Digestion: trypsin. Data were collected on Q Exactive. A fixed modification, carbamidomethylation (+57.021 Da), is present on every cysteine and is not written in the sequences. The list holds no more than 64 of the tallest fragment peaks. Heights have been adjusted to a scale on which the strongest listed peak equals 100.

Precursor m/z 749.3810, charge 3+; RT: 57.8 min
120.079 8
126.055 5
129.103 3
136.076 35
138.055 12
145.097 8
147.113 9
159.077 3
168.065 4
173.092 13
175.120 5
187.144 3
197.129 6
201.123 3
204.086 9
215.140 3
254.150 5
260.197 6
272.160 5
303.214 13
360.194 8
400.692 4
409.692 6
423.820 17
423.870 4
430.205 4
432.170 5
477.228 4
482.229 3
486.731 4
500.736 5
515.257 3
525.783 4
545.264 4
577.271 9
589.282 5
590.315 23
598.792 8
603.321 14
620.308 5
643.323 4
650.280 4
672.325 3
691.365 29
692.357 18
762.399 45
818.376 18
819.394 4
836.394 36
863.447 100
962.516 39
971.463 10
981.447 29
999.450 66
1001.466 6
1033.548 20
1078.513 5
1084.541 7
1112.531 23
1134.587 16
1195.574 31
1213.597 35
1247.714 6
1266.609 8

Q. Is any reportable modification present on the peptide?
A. The answer is no.

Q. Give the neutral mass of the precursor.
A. 2245.121 Da [(m/z − 1.00728) × 3].

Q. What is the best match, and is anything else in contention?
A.
1) SRGEFTGTYITAVTATSNEIK - 0.99

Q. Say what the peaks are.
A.
m/z 120.08: immonium F
m/z 129.10: y1-H2O
m/z 136.08: immonium Y
m/z 145.10: int(TA-CO)
m/z 147.11: y1
m/z 159.08: int(TG)
m/z 173.09: int(TA)
m/z 187.14: int(IT-CO)
m/z 197.13: int(IT-H2O)
m/z 201.12: int(VT)
m/z 215.14: int(IT)
m/z 254.15: int(TAV-H2O)
m/z 260.20: y2
m/z 272.16: int(TAV)
m/z 409.69: b8-H2O 2+
m/z 430.21: b4
m/z 432.17: int(TSNE)
m/z 577.27: b5
m/z 590.32: y5
m/z 598.79: b11-NH3 2+
m/z 691.37: y6
m/z 692.36: b13 2+
m/z 762.40: y7
m/z 818.38: b8-H2O
m/z 836.39: b8
m/z 863.45: y8
m/z 962.52: y9
m/z 971.46: a9
m/z 981.45: b9-H2O
m/z 999.45: b9
m/z 1033.55: y10
m/z 1084.54: a10
m/z 1112.53: b10
m/z 1134.59: y11
m/z 1195.57: b11-H2O
m/z 1213.60: b11
m/z 1266.61: b12-H2O

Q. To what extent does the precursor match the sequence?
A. Referenced to the computed m/z of 749.3815, the error is -0.7 ppm.

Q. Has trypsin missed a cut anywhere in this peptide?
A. 1 missed, following R2.

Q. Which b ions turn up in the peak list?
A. b4, b5, b8, b9, b10, b11 and b13.